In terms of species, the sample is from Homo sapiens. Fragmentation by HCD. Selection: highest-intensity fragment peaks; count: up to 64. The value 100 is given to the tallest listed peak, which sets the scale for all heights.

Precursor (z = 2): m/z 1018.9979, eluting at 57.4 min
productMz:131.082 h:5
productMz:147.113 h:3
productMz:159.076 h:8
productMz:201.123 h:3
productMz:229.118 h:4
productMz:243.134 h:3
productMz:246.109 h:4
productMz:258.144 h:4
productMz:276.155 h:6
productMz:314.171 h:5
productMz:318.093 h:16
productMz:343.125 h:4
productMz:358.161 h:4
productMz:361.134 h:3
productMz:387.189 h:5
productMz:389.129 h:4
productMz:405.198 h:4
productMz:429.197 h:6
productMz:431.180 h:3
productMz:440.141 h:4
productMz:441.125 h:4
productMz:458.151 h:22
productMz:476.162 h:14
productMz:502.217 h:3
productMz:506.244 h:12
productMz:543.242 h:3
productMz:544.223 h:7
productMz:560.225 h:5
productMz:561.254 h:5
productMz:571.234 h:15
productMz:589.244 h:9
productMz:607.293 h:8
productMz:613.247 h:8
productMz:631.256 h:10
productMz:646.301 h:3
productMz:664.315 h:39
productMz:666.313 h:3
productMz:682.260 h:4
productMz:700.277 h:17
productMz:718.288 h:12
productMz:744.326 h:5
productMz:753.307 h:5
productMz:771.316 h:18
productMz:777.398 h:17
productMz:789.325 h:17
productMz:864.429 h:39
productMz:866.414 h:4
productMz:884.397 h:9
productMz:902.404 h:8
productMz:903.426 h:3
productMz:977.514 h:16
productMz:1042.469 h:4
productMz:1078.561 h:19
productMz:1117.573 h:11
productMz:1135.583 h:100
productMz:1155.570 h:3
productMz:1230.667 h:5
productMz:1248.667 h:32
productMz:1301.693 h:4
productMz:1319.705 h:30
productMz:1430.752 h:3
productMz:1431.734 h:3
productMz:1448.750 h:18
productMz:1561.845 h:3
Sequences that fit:
#1 SASDDLEALGTLSLGTTEEK (secure)
Modified residues: none | Precursor error: +0.7 ppm | Backbone bonds with an ion: 18 of 19 | Order not fixed by the main ion series: S1-A2
Ion assignments: 147.113 (y1+), 276.155 (y2+), 405.198 (y3+), 506.244 (y4+), 607.293 (y5+), 664.315 (y6+), 777.398 (y7+), 864.429 (y8+), 977.514 (y9+), 1078.561 (y10+), 1135.583 (y11+), 1248.667 (y12+), 1319.705 (y13+), 1448.750 (y14+), 159.076 (b2+), 246.109 (b3+), 361.134 (b4+), 476.162 (b5+), 589.244 (b6+), 718.288 (b7+), 789.325 (b8+), 902.404 (b9+), 258.144 (y2-H2O+), 387.189 (y3-H2O+), 646.301 (y6-H2O+), 1117.573 (y11-H2O+), 1230.667 (y12-H2O+), 1301.693 (y13-H2O+), 343.125 (b4-H2O+), 458.151 (b5-H2O+), 571.234 (b6-H2O+), 700.277 (b7-H2O+), 771.316 (b8-H2O+), 884.397 (b9-H2O+), 1042.469 (b11-H2O+), 131.082 (a2+), 561.254 (a6+), 201.123 (LS internal), 229.118 (DL internal), 243.134 (LE internal), 314.171 (LEA internal), 318.093 (SDD internal), 358.161 (DLE internal), 389.129 (ASDD internal), 429.197 (DLEA internal), 431.180 (SDDL internal)